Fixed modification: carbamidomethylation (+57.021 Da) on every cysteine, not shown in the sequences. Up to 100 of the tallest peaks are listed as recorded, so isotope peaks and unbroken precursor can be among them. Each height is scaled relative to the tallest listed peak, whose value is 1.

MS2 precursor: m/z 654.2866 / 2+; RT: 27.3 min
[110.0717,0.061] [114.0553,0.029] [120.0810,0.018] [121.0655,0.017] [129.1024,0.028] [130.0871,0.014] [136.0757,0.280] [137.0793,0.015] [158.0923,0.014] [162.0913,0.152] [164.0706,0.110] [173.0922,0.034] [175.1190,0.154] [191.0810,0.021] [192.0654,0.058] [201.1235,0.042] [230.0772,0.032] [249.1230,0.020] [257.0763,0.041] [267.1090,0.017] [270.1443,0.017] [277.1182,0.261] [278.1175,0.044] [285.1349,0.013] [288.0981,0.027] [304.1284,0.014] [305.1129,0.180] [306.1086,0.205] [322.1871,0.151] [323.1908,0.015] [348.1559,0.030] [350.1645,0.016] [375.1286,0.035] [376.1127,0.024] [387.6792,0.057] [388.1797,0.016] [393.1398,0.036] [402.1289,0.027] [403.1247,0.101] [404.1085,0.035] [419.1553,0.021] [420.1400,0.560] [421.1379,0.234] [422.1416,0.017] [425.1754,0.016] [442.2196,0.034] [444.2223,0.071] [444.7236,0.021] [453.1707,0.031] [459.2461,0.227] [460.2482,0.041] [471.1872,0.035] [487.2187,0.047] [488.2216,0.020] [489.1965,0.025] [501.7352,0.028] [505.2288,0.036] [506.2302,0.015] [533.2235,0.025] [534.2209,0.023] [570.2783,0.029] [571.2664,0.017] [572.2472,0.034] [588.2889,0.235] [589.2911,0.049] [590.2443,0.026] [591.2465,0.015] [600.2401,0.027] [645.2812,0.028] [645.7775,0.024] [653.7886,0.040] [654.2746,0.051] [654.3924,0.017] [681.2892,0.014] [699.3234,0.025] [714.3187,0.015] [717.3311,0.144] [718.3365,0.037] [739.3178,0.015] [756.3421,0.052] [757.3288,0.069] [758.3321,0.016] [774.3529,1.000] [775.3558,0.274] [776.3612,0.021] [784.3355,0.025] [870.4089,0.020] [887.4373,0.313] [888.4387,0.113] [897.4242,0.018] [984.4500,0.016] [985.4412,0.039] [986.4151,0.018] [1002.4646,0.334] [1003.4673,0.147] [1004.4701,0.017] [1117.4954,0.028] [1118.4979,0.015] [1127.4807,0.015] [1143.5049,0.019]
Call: [+27.9949]-YNDLGEEHFR (75%)
Peaks accounted for: 110.0717 immonium H; 120.0810 immonium F; 136.0757 immonium Y; 137.0793 immonium Y isotope; 158.0923 y1-NH3; 164.0706 a1; 175.1190 y1; 192.0654 b1; 230.0772 internal ND; 267.1090 internal EH; 285.1349 internal HF; 288.0981 b2-H2O; 306.1086 b2; 322.1871 y2; 323.1908 y2 isotope; 350.1645 y5-H2O++; 387.6792 y6++; 388.1797 y6++ isotope; 393.1398 a3; 403.1247 b3-H2O; 404.1085 b3-NH3; 421.1379 b3; 422.1416 b3 isotope; 442.2196 y3-NH3; 444.2223 y7++; 444.7236 y7++ isotope; 453.1707 internal GEEH; 459.2461 y3; 460.2482 y3 isotope; 501.7352 y8++; 570.2783 y4-H2O; 571.2664 y4-NH3; 588.2889 y4; 589.2911 y4 isotope; 645.2812 parent-H2O++; 645.7775 parent-H2O++ isotope; 699.3234 y5-H2O; 717.3311 y5; 718.3365 y5 isotope; 756.3421 y6-H2O; 757.3288 y6-NH3; 758.3321 y6-NH3 isotope; 774.3529 y6; 775.3558 y6 isotope; 776.3612 y6 2nd isotope; 870.4089 y7-NH3; 887.4373 y7; 888.4387 y7 isotope; 984.4500 y8-H2O; 985.4412 y8-NH3; 1002.4646 y8; 1003.4673 y8 isotope; 1004.4701 y8 2nd isotope

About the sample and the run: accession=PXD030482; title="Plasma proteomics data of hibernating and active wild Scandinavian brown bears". The sample is from Ursus arctos arctos. Recorded for this sample: material: blood plasma (EDTA); extract: 50K MWCO filter permeate. The enzyme used for digestion was trypsin. Mass spectrometer: Q Exactive HF. Fragmentation method: HCD.